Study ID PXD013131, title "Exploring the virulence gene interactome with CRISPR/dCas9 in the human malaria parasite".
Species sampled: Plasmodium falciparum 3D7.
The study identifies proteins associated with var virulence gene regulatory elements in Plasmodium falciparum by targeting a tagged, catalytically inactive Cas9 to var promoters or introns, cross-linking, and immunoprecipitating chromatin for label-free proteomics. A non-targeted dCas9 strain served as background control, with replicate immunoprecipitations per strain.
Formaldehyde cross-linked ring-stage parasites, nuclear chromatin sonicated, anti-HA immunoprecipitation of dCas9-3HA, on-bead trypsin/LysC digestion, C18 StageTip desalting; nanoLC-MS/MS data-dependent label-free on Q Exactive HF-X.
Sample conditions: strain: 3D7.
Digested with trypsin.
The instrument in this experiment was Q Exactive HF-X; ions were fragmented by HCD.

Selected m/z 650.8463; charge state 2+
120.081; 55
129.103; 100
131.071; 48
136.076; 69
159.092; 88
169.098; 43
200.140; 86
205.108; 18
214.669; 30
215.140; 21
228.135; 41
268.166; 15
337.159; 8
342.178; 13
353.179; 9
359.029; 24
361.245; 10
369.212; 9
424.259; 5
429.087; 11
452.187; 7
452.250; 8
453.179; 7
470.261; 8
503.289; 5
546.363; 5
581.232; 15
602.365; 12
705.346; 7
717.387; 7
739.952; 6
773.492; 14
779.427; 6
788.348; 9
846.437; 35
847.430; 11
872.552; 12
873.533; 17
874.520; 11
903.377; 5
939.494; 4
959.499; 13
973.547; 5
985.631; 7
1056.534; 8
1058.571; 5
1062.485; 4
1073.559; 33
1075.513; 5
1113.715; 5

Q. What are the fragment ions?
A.
503.289	y4
602.365	y5 +V
717.387	y6 +D
846.437	y7 +E
959.499	y8 +I
1073.559	y9 +N
228.135	b2 +NI
342.178	b3 +N
1056.534	y9-NH3
200.140	a2
470.261	int. INIE

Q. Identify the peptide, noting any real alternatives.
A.
#1 NINIEDVTNLR [0.99]

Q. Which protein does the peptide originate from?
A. Uncharacterized protein (PF3D7_0928200, Q8I2M7), residues 43 to 53.

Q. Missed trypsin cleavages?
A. No site was missed.

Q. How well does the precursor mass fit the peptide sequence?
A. Calculation gives m/z 650.8464, hence an error of -0.2 ppm.

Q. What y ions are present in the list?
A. y4, y5, y6, y7, y8 and y9.